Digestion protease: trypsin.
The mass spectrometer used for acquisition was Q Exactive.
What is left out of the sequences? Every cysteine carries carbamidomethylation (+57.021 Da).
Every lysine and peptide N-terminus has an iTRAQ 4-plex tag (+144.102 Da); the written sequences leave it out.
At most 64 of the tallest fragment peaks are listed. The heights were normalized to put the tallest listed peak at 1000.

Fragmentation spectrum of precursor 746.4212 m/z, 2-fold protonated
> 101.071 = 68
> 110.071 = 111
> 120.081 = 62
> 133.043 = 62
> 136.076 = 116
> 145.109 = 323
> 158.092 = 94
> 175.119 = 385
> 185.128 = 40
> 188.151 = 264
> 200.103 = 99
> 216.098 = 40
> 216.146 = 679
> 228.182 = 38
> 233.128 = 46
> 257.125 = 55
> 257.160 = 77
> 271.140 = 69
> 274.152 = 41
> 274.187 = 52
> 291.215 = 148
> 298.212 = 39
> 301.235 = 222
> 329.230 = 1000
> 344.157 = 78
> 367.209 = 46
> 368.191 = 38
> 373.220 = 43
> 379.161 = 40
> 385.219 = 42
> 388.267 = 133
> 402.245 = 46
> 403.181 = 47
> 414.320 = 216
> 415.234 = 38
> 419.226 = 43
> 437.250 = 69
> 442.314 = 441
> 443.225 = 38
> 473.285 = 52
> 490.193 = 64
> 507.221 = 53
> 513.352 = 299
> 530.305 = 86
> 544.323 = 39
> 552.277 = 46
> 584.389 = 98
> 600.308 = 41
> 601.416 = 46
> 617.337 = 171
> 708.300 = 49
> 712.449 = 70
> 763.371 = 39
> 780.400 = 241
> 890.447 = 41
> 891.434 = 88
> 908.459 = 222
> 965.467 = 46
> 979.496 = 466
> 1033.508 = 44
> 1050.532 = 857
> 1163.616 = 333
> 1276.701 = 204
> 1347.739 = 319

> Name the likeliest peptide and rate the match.
ALIAAQYSGAQVR - 0.99

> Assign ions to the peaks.
b2+ = 329.230; y10+ = 1050.532; b1+ = 216.146; y9+ = 979.496; b3+ = 442.314; y1+ = 175.119; y11+ = 1163.616; intact tag = 145.109; b4+ = 513.352; a1+ = 188.151; y7+ = 780.400; a2+ = 301.235; y8+ = 908.459; a3+ = 414.320; y12+ = 1276.701; y6+ = 617.337; Imm-Y = 136.076; internal-AQ = 200.103; b5+ = 584.389; y1-NH3+ = 158.092; y8-NH3+ = 891.434; y5+ = 530.305; internal-SGAQ = 344.157; y2-NH3+ = 257.160; b6+ = 712.449; internal-AAQ = 271.140; Imm-Q = 101.071; internal-GAQ = 257.125; y2+ = 274.187; y4+ = 473.285; y3+ = 402.245; y10-NH3+ = 1033.508; y3-NH3+ = 385.219; y8-H2O+ = 890.447; y6-NH3+ = 600.308; internal-IA = 185.128; internal-SGA = 216.098; internal-QYS = 379.161; internal-LIA = 298.212; y7-NH3+ = 763.371

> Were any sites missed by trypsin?
No missed sites.

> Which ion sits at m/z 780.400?
m/z 780.400: y7+, the last 7 residues (YSGAQVR), charge 1+.

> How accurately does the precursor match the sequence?
The calculated m/z equals 746.4236; accordingly, the error equals -3.3 ppm.

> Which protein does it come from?
Elongation factor 1-gamma (Eef1g, Q9D8N0), residues 18 to 30.